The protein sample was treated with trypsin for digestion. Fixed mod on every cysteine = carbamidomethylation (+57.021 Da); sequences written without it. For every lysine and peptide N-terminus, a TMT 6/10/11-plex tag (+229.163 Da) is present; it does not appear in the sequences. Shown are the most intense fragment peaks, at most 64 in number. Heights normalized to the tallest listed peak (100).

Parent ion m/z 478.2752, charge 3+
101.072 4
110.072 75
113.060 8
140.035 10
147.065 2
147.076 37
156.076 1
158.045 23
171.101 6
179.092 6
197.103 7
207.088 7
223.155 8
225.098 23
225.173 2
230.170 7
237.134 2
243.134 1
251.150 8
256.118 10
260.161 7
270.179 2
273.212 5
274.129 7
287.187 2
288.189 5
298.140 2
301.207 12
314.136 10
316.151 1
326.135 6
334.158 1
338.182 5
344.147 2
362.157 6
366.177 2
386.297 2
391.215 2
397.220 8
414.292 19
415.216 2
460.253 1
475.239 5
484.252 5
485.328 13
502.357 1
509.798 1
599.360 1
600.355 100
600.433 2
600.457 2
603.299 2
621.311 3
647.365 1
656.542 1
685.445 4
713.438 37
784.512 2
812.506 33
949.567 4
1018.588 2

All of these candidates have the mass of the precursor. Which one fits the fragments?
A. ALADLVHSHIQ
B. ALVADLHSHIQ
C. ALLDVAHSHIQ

ALADLVHSHIQ, option A. Matched fragment ions of the b and y series: 12 for A, 9 for B and 9 for C.

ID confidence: very high
Explained peaks: 147.076 -> y1 | 260.161 -> y2 | 397.220 -> y3 | 484.252 -> y4 | 621.311 -> y5 | 301.207 -> b1 | 414.292 -> b2 | 485.328 -> b3 | 600.355 -> b4 | 713.438 -> b5 | 812.506 -> b6 | 949.567 -> b7 | 243.134 -> y2-NH3 | 603.299 -> y5-H2O | 1018.588 -> b8-H2O | 509.798 -> b8-H2O 2+ | 273.212 -> a1 | 386.297 -> a2 | 685.445 -> a5 | 784.512 -> a6 | 197.103 -> int HS-CO | 207.088 -> int HS-H2O | 223.155 -> int HI-CO | 225.098 -> int HS | 237.134 -> int VH | 251.150 -> int HI | 338.182 -> int SHI | 344.147 -> int HSH-H2O | 362.157 -> int HSH | 475.239 -> int HSHI | 101.072 -> imm Q | 110.072 -> imm H | 230.170 -> cleaved tag